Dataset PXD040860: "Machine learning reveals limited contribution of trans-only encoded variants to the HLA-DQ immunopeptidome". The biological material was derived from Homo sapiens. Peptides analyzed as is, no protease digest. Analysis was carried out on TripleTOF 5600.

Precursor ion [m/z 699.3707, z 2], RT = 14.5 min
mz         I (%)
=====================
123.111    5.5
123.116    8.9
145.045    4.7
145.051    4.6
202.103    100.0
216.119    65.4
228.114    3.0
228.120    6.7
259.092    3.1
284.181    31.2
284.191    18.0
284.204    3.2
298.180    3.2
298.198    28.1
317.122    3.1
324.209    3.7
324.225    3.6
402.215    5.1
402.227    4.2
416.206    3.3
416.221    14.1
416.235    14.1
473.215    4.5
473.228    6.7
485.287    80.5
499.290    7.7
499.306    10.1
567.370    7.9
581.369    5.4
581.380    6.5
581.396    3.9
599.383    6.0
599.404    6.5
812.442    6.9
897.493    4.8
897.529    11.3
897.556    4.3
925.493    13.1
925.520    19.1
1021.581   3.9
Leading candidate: VVEERQAIPLDE
ID confidence: weak
Not ruled out: -
Observed mass: 1396.727 Da
Peak assignments:
y4 473.228
b7 812.442
b8 925.520